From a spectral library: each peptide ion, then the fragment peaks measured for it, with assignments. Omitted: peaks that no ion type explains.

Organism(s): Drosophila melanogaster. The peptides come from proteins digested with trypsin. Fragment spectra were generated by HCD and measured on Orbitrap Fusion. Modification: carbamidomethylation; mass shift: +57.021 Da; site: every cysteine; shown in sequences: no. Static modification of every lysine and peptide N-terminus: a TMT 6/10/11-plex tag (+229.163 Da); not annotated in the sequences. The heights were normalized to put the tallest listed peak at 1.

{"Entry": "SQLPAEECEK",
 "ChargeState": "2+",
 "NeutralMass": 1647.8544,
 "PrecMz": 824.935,
 "peaks": [[230.170, 1.00, "cleaved tag"], [289.207, 0.10, "a_1"], [298.140, 0.05, "int PAE"], [317.202, 0.30, "b_1"], [376.275, 0.27, "y_1"], [417.265, 0.24, "a_2"], [427.250, 0.12, "b_2-H2O"], [445.260, 0.93, "b_2"], [505.318, 0.10, "y_2"], [530.350, 0.34, "a_3"], [558.345, 0.43, "b_3"], [665.349, 0.17, "y_3"], [794.391, 0.10, "y_4"], [855.479, 0.06, "b_6"], [923.433, 0.07, "y_5"], [994.469, 0.05, "y_6"], [1091.524, 0.44, "y_7"]]}
Match confidence: 99%